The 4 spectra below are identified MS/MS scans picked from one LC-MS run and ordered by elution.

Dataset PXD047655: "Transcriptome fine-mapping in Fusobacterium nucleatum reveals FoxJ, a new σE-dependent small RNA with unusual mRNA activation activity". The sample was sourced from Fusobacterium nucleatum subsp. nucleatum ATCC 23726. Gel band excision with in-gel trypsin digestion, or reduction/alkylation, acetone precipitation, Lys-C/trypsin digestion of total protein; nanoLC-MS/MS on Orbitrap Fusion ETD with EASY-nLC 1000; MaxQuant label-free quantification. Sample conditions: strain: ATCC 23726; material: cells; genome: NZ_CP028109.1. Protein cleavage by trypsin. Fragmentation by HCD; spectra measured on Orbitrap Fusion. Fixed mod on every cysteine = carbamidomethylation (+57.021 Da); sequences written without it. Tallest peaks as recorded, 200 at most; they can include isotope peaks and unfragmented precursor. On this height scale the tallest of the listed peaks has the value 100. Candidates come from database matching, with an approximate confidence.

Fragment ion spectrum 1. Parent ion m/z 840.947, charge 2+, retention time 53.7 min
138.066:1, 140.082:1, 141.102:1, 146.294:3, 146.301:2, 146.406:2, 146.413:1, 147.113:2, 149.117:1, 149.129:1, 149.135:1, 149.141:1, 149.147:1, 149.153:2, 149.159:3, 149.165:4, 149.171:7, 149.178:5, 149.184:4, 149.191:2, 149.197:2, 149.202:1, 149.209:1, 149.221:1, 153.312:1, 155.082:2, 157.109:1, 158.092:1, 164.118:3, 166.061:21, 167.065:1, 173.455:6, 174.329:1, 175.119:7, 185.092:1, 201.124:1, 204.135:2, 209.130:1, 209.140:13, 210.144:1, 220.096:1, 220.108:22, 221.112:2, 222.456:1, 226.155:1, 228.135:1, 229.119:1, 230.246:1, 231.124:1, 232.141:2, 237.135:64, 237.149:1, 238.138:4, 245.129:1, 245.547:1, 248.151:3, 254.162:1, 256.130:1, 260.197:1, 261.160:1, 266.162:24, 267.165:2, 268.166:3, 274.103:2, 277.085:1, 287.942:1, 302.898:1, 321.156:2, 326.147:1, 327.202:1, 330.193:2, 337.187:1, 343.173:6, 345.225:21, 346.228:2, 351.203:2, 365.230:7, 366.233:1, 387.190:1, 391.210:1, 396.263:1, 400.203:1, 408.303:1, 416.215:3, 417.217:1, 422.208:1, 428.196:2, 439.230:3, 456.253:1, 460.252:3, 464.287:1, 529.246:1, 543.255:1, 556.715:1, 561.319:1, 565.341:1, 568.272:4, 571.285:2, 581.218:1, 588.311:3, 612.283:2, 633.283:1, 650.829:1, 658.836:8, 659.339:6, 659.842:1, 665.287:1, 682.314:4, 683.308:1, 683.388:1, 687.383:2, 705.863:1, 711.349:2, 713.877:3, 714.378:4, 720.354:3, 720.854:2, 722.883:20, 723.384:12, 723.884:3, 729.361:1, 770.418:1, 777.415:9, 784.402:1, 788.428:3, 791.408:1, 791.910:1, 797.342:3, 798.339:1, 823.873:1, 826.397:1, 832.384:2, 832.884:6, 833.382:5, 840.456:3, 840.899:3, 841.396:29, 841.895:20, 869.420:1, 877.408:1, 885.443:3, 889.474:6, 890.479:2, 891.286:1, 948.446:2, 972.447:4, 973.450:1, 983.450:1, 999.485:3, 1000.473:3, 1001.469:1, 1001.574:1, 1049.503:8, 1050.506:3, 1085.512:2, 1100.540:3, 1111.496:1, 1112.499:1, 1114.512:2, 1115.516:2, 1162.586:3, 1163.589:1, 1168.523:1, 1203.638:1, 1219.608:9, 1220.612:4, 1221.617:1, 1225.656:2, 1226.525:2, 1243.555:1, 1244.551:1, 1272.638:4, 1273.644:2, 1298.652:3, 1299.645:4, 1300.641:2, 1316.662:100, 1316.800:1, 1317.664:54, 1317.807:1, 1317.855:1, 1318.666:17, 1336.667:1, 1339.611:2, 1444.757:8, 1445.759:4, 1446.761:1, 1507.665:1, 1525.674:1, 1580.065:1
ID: VHKPGLCTTVQDIGR (99%)
Intensity explained: 60%
From protein: Biotin-dependent carboxylase domain protein (HMPREF0397_1183, D5RD98)
Location: 6-20
Assignments:
- 1316.662: y12
- 237.135: b2
- 1317.664: y12 iso1
- 266.162: int(HK)
- 345.225: y3
- 722.883: y13++
- 1318.666: y12 iso2
- 209.140: a2
- 723.384: y13++ iso1
- 1219.608: y11
- 1444.757: y13
- 658.836: y12++
- 1049.503: y9
- 175.119: y1
- 365.230: b3
- 659.339: y12++ iso1
- 889.474: y8
- 238.138: b2 iso1
- 714.378: y13-H2O++ iso1
- 1299.645: y12-NH3
- 1220.612: y11 iso1
- 1445.759: y13 iso1
- 713.877: y13-H2O++
- 1298.652: y12-H2O
- 788.428: y7
- 1162.586: y10
- 588.311: y5
- 723.884: y13++ iso2
- 460.252: y4
- 268.166: int(PGL)
- 1050.506: y9 iso1
- 571.285: y5-NH3
- 1300.641: y12-NH3 iso1
- 890.479: y8 iso1
- 155.082: int(PG)
- 346.228: y3 iso1
- 232.141: y2
- 267.165: int(HK) iso1
- 428.196: int(PGLC)
- 687.383: y6
- 201.124: int(TV)
- 1446.761: y13 iso2
- 158.092: y1-NH3
- 659.842: y12++ iso2
- 366.233: b3 iso1
- 226.155: int(KP)
- 770.418: y7-H2O
- 1203.638: b11-H2O
- 529.246: int(PGLCT)
- 210.144: a2 iso1
- 1163.589: y10 iso1
- 1221.617: y11 iso2
- 1336.667: b12
- 791.910: y14++ iso1
- 791.408: y14++
- 228.135: int(VQ)
- 396.263: int(KPGL)
- 229.119: int(DI)
- 157.109: y1-H2O

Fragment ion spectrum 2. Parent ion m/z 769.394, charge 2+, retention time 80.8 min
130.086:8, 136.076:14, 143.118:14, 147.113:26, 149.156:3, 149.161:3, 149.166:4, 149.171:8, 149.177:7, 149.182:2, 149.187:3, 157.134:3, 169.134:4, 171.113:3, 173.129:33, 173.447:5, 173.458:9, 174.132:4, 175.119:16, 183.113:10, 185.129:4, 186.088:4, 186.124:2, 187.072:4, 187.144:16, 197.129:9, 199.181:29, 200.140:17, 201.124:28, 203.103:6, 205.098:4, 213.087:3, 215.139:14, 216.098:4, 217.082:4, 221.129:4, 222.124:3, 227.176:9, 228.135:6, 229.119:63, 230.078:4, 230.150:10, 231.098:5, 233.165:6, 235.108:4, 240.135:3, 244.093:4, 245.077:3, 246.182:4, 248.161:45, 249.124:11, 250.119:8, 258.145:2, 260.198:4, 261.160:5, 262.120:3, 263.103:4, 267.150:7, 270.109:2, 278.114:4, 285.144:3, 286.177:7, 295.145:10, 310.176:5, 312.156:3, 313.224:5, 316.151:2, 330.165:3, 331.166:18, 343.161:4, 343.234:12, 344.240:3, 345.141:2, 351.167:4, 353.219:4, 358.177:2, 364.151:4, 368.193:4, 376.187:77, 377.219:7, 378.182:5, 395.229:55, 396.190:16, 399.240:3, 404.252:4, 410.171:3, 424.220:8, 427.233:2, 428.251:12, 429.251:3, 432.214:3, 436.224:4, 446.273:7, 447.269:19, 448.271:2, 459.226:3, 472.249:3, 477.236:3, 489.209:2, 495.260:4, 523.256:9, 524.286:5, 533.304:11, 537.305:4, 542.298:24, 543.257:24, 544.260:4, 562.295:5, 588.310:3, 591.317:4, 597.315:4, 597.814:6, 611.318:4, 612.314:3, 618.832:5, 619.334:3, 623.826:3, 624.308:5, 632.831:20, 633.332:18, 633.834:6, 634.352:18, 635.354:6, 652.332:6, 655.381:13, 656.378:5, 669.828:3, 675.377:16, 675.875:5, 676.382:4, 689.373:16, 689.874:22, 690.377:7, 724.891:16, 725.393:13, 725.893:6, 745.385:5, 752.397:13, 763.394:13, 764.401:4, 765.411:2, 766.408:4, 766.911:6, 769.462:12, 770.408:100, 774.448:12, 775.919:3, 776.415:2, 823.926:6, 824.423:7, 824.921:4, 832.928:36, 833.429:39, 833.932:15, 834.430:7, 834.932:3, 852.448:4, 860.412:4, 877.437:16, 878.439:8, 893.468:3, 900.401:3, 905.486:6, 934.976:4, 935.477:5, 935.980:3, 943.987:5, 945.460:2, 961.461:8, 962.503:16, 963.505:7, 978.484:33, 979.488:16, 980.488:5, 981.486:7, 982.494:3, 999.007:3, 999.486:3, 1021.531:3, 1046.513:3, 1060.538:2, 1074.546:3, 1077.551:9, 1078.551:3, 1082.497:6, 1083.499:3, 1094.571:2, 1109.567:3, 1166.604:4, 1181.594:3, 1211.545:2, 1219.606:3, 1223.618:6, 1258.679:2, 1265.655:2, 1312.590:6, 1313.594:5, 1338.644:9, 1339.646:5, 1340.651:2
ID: SINGGFGMVLDGSKR (90%)
Intensity explained: 11%
From protein: Urocanate hydratase (hutU, D5RDU2)
Location: 597-611
Assignments:
- 173.129: a2
- 201.124: b2
- 447.269: y4
- 675.377: y6
- 962.503: y9
- 175.119: y1
- 774.448: y7
- 183.113: b2-H2O
- 963.505: y9 iso1
- 1223.618: y12
- 905.486: y8
- 562.295: y5
- 1166.604: y11
- 676.382: y6 iso1
- 174.132: a2 iso1
- 612.314: y12++
- 1109.567: y10
- 448.271: y4 iso1

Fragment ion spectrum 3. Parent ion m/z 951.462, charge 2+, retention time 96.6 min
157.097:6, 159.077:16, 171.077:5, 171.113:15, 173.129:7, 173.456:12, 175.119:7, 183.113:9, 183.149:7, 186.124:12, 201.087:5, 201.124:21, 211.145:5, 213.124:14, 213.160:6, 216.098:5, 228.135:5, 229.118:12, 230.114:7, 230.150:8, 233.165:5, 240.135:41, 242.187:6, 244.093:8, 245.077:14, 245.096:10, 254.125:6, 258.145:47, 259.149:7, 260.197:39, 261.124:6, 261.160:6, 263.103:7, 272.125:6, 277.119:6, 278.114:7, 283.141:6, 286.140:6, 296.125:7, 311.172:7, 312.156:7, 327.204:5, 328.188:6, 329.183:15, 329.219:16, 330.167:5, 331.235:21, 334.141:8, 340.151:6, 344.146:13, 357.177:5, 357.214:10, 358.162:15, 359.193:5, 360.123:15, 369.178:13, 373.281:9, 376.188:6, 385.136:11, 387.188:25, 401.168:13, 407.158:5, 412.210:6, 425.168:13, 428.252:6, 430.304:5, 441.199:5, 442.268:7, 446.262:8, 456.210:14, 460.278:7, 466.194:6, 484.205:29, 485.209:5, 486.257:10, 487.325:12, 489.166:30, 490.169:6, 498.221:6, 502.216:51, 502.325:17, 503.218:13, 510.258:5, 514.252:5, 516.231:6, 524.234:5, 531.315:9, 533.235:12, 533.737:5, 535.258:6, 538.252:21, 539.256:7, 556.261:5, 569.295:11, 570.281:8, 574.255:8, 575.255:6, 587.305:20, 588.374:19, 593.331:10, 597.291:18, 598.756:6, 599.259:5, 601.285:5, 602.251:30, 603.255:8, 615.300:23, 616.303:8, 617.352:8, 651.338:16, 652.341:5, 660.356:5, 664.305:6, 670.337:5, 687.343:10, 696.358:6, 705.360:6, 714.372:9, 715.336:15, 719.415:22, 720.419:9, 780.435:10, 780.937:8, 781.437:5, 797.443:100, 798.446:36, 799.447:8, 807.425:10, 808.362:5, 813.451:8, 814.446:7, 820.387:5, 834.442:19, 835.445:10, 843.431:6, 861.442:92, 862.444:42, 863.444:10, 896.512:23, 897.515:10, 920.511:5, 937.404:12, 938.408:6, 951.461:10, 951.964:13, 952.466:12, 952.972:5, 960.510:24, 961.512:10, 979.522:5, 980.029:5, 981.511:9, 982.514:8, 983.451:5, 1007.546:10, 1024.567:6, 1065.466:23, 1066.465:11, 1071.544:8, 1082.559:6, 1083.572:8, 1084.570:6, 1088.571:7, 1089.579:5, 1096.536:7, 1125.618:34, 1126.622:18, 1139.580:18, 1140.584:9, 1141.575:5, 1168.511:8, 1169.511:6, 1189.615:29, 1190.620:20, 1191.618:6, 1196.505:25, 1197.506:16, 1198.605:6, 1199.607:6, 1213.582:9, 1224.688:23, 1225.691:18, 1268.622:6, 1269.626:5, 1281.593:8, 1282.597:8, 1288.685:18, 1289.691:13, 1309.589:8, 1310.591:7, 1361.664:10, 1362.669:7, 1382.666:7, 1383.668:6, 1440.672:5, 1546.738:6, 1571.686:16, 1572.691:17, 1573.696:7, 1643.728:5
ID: NRYTEGSEQMIFDALK (90%)
Intensity explained: 15%
From protein: Glutamate--tRNA ligase (gltX, Q8RDZ8)
Location: 53-68
Assignments:
- 260.197: y2
- 1196.505: b10
- 1065.466: b9
- 331.235: y3
- 1572.691: b13 iso1
- 1197.506: b10 iso1
- 1571.686: b13
- 951.964: precursor++ iso1
- 937.404: b8
- 533.235: b9++
- 952.466: precursor++ iso2
- 1066.465: b9 iso1
- 593.331: y5
- 951.461: precursor++
- 1281.593: a11
- 1282.597: a11 iso1
- 1168.511: a10
- 1309.589: b11
- 446.262: y4
- 1573.696: b13 iso2
- 1310.591: b11 iso1
- 664.305: b5
- 428.252: y4-H2O
- 242.187: y2-H2O
- 535.258: b4
- 938.408: b8 iso1
- 1169.511: a10 iso1
- 598.756: b10++
- 254.125: b2-NH3
- 524.234: b9-H2O++
- 533.737: b9++ iso1
- 599.259: b10++ iso1
- 952.972: precursor++ iso3
- 808.362: b7
Likely interfering peptide: TGVEDIVTQVPM(ox)DELIK, 2+, precursor 951.99. Ions: b2 159.077, b3 258.145, y3 373.281, b4 387.188, b5 502.216, y4 502.325, b6 615.300, y5 617.352, b7 714.372, y7 861.442, y8 960.510, y9 1088.571, y10 1189.615, y11 1288.685

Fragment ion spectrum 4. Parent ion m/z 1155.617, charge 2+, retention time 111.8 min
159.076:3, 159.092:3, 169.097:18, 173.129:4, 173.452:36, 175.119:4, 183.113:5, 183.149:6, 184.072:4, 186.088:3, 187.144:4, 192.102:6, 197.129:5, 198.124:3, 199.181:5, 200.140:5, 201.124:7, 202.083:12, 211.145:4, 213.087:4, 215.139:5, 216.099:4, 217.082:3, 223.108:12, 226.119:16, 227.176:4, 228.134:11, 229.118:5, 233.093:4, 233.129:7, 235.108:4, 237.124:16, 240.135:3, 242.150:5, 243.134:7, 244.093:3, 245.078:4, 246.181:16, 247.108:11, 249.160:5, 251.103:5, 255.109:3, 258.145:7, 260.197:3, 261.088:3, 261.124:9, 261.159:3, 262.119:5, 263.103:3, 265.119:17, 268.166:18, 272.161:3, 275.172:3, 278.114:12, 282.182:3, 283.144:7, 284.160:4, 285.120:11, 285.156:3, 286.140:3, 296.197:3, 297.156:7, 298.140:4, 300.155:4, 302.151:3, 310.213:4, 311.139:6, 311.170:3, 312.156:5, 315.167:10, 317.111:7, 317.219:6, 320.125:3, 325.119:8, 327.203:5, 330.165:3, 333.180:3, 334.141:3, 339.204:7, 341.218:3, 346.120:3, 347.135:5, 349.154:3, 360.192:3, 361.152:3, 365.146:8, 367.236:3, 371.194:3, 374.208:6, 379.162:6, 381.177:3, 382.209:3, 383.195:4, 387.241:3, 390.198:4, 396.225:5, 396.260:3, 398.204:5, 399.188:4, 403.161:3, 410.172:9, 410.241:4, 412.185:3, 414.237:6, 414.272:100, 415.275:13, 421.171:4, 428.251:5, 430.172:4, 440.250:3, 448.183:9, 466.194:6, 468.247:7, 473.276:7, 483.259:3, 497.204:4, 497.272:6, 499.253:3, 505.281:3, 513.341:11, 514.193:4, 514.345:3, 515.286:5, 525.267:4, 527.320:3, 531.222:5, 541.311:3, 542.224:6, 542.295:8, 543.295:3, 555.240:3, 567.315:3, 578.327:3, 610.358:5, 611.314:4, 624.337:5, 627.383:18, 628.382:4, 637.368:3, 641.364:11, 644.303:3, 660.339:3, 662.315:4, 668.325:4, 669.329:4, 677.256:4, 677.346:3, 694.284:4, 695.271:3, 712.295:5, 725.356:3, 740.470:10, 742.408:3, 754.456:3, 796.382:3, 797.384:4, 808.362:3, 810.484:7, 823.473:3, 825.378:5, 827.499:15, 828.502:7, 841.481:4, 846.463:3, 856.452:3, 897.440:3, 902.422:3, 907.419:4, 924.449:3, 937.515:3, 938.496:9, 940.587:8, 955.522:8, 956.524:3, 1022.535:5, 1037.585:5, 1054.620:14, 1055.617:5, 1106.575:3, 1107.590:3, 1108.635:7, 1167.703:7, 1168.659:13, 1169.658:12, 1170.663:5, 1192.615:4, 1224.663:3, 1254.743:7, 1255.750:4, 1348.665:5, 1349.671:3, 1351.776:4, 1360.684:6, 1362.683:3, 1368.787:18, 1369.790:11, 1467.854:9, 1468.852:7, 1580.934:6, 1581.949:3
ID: YTYNSTLVNSLNLSLNVPAVK (99%)
Intensity explained: 39%
From protein: Penicillin-binding protein, 1A family (HMPREF0397_2079, D5RFU4)
Location: 413-433
Assignments:
- 414.272: y4
- 1368.787: y13
- 268.166: int(VPA)
- 627.383: y6
- 265.119: b2
- 246.181: y2
- 237.124: a2
- 827.499: y8
- 1054.620: y10
- 415.275: y4 iso1
- 1369.790: y13 iso1
- 513.341: y5
- 247.108: b2-H2O
- 740.470: y7
- 315.167: int(NSL)
- 410.172: b3-H2O
- 1467.854: y14
- 365.146: int(YNS)
- 940.587: y9
- 297.156: int(NSL-H2O)
- 1167.703: y11
- 1254.743: y12
- 1468.852: y14 iso1
- 828.502: y8 iso1
- 414.237: int(LVNS)
- 542.224: b4
- 379.162: int(TYN)
- 317.219: y3
- 466.194: int(TYNS)
- 1580.934: y15
- 347.135: int(YNS-H2O)
- 1055.617: y10 iso1
- 825.378: b7-H2O
- 428.251: int(TLVN)
- 327.203: int(LVN)
- 610.358: y6-NH3
- 712.295: b6-H2O
- 1255.750: y12 iso1
- 628.382: y6 iso1
- 396.260: y4-H2O
- 367.236: int(VPAV)
- 341.218: int(LNL)
- 361.152: int(TYN-H2O)
- 924.449: b8-H2O
- 382.209: int(NVPA)
- 311.170: int(NVP)
- 1581.949: y15 iso1
- 514.345: y5 iso1